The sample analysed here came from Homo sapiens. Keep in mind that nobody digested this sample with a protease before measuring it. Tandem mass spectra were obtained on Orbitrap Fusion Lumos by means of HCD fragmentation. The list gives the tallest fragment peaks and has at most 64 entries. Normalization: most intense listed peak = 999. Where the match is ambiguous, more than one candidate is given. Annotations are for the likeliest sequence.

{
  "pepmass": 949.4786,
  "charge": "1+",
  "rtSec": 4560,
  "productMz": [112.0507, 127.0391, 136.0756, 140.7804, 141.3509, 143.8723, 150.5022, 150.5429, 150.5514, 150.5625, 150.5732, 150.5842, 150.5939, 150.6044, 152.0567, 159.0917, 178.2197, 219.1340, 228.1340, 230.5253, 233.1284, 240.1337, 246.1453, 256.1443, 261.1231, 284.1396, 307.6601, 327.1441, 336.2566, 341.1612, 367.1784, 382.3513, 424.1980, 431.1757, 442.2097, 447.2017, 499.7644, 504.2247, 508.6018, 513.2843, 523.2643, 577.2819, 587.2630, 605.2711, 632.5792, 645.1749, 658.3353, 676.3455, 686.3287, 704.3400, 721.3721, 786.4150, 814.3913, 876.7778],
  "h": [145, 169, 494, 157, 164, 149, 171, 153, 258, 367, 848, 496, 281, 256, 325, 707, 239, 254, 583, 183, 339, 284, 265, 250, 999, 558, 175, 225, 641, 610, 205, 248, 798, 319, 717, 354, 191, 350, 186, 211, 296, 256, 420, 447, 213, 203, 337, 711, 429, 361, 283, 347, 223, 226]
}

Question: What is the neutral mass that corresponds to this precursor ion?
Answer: (m/z − 1.00728) × 1 = 948.471 Da.

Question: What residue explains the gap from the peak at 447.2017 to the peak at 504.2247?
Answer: They sit 57.0230 apart, and that matches glycine (G) (residue mass 57.0215).

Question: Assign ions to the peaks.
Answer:
| m/z | ion |
|---|---|
| 246.1453 | y2 +QV |
| 786.4150 | y7 |
| 261.1231 | b2 +YP |
| 447.2017 | b3 +W |
| 504.2247 | b4 +G |
| 605.2711 | b5 +T |
| 704.3400 | b6 +V |
| 228.1340 | y2-H2O |
| 587.2630 | b5-H2O |
| 686.3287 | b6-H2O |
| 814.3913 | b7-H2O |
| 233.1284 | a2 |
| 676.3455 | a6 |
| 341.1612 | int PWG |
| 442.2097 | int PWGT |
| 136.0756 | immonium Y |
| 159.0917 | immonium W |

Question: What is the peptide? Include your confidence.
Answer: YPWGTVQV [99%]

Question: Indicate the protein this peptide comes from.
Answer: Septin-6 (SEPTIN6, Q14141), residues 256 to 263.